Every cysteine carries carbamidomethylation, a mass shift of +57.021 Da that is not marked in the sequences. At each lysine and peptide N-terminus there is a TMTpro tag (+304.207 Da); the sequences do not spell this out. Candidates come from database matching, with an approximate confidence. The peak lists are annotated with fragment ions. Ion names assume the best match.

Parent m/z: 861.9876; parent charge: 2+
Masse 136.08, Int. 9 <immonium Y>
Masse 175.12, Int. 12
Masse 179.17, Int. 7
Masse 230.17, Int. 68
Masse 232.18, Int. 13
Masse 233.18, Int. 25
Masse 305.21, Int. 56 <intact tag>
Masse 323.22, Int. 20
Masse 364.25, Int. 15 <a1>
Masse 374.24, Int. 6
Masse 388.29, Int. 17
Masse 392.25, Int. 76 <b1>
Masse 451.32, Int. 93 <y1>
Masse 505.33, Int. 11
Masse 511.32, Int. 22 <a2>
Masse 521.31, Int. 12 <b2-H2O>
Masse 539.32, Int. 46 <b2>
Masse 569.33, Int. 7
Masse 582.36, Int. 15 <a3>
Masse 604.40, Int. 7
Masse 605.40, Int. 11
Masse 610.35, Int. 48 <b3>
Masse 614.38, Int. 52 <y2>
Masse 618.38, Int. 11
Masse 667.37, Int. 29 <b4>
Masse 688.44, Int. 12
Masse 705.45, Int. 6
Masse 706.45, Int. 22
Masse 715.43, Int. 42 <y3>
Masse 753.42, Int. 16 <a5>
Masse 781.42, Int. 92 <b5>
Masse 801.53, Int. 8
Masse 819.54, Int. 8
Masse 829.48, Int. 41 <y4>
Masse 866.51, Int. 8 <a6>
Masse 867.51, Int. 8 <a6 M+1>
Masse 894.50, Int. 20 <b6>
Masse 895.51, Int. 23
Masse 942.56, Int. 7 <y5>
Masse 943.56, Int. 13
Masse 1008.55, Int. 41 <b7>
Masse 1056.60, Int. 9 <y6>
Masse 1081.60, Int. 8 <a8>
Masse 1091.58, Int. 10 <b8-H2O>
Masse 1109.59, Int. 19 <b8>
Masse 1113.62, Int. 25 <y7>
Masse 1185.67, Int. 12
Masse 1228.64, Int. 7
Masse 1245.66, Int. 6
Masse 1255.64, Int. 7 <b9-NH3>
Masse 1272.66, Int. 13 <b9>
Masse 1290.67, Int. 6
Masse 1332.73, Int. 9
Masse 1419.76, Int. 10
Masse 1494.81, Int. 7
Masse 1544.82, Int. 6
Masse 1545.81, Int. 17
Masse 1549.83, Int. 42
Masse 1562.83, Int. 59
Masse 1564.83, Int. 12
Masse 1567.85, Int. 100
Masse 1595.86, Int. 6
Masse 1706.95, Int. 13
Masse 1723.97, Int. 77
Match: SFAGNLNTYK 0.99
PTMs: only the fixed ones | Molecular formula: C66[13C]14H125N15[15N]4O22 | Calculated mass: 1721.9598 Da | Precursor error: +0.5 ppm | Share of listed intensity explained: 55% | Source protein: ATP-dependent 6-phosphofructokinase, platelet type (PFKP, Q01813) | Protein positions: 386-395 | Species: Homo sapiens | Order taken from the database: none

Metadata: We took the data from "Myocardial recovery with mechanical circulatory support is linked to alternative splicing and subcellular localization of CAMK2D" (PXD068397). The sample derives from Homo sapiens. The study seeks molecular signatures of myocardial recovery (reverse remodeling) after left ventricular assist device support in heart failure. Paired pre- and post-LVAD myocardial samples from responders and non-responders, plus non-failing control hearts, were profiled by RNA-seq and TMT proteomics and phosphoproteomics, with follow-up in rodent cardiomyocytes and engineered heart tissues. Digestion was done with trypsin. Instrument used: Q Exactive HF-X. The peak lists were processed by MaxQuant, which moves fragments of known charge to their 1+ m/z.